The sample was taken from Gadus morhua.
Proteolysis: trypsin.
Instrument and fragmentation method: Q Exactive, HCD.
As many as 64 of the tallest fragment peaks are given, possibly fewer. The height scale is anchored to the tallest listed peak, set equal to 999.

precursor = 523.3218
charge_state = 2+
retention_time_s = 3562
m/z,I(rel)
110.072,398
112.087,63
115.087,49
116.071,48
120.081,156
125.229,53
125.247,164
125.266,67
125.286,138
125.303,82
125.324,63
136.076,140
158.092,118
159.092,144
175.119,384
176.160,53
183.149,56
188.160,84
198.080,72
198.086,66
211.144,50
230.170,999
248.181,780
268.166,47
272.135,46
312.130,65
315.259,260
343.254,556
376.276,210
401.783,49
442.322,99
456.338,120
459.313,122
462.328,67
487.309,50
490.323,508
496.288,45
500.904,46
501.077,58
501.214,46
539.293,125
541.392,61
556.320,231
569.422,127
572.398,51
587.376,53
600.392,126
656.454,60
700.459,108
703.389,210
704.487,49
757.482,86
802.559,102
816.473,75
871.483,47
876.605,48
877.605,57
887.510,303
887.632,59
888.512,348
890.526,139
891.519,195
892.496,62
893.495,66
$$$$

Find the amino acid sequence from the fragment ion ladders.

Precursor at m/z 523.3218 and 2+, hence neutral mass 1044.629 Da.

In the y series, reading runs from the C-terminus and begins at water plus a proton (19.018):
y1 175.119: +156.101 = R
y ion 556.320: +381.201 = residues not identified by this step
y ion 703.389: +147.069 = F
Step from the final y ion to the whole peptide (MH+): 342.25 = L/I with the terminal +229.16

The b ions, taken from the N-terminus, build up from a proton (1.007):
b1 343.254: +342.247 = L/I with the terminal +229.16
b2 490.323: +147.069 = F
b3 587.376: +97.053 = P
b4 700.459: +113.083 = L/I
b5 757.482: +57.023 = G
From the end of the b ladder to the whole peptide (MH+, less water): 270.14 = a gap that may be N + R (this step gives no order)

From b 757.482, y 175.119 and the neutral mass: 114.04 = N

The matching sequence is (+229.16)-LFPLGNR, which has a calculated mass of 1044.628 Da. The steps do not tell L from I, so the letters chosen there are not shown by the ladders.

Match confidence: firm
Interpreted peaks: {"112.087": "immonium R-NH3", "120.081": "immonium F", "158.092": "y_1-NH3", "175.119": "y_1", "230.170": "cleaved tag", "268.166": "int PLG", "272.135": "y_2-NH3", "315.259": "a_1", "343.254": "b_1", "462.328": "a_2", "490.323": "b_2", "539.293": "y_5-NH3", "556.320": "y_5", "587.376": "b_3", "700.459": "b_4", "703.389": "y_6", "757.482": "b_5"}